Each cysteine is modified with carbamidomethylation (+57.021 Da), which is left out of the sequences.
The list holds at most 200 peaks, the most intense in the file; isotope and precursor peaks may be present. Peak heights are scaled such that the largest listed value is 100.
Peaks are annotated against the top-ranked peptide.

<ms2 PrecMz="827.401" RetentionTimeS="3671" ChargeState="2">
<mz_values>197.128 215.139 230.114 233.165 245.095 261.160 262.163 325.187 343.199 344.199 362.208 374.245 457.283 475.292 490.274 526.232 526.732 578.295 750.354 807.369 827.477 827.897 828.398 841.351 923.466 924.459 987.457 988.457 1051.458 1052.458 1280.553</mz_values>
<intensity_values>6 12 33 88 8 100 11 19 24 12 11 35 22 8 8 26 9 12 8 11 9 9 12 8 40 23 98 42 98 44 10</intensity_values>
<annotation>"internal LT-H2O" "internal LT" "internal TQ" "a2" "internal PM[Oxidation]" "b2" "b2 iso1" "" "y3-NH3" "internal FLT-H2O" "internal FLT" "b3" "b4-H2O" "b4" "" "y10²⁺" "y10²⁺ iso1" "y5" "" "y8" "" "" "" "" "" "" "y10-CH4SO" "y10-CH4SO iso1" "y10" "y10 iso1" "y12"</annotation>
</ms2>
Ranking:
- IFLTQPM[Oxidation]GGDAM[Oxidation]NVK | 0.99
Mods: oxidation on M7 and oxidation on M12 | Elemental formula: C71H116N18O23S2 | Calculated monoisotopic mass: 1652.7902 Da | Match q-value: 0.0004 | Neutral mass: 1652.787 Da

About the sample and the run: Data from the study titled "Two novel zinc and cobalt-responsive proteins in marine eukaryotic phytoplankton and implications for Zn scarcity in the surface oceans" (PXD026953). Experimental condition: organism: Thalassiosira pseudonana; strain: CCMP1335; material: whole cells; treatment: cobalt added (no zinc); time: log phase; medium: EDTA-buffered trace metal seawater medium. The peptides result from digestion with trypsin. Spectrometer: Q Exactive.